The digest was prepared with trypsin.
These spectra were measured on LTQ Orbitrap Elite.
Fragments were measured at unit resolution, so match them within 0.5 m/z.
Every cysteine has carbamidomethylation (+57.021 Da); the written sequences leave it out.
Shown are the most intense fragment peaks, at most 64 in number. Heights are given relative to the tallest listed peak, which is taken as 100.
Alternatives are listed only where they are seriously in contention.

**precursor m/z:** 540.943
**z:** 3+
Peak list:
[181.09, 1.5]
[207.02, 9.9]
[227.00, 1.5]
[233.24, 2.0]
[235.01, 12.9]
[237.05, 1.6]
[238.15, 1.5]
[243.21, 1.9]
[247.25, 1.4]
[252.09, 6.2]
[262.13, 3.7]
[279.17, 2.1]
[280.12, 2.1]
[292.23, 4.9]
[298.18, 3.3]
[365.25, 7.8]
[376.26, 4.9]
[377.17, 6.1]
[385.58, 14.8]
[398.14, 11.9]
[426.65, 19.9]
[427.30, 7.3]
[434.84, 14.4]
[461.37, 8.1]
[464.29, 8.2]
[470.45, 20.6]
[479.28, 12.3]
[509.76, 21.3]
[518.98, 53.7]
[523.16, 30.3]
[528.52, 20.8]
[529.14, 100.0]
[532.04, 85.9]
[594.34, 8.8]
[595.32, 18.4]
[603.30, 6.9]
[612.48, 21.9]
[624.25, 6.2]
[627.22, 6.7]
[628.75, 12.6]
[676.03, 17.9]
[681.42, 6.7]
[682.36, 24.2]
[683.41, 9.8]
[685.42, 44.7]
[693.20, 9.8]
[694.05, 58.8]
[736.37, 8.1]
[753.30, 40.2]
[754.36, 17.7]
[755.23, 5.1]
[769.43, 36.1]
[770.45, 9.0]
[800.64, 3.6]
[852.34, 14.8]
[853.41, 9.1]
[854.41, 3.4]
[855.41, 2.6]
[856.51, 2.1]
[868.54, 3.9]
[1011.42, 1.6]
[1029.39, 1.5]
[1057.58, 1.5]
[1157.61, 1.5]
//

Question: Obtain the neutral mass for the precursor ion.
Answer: The value is 1619.807 Da, the product of (m/z − 1.00728) and 3.

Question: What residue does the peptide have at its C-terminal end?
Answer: Lysine (K)

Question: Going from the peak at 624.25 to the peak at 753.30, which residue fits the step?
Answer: Spacing 129.05 -> glutamate (E), residue mass 129.04.

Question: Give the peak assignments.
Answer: 252.09: y(2), 365.25: y(3), 464.29: y(4), 595.32: y(5), 298.18: y(5)++, 682.36: y(6), 769.43: y(7), 385.58: y(7)++, 868.54: y(8), 434.84: y(8)++, 612.48: y(11)++, 694.05: y(12)++, 235.01: b(2), 398.14: b(3), 624.25: b(5), 753.30: b(6), 852.34: b(7), 426.65: b(7)++, 470.45: b(8)++, 628.75: b(11)++, 685.42: b(12)++, 376.26: y(7)-H2O++, 603.30: y(11)-H2O++, 461.37: b(8)-H2O++, 207.02: a(2), 683.41: y(6) 13C, 754.36: b(6) 13C, 770.45: y(7) 13C, 853.41: b(7) 13C

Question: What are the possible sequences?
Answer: SFYPEEVSSMVLTK[Label:2H(4)]
Confidence: 99%
Next best: -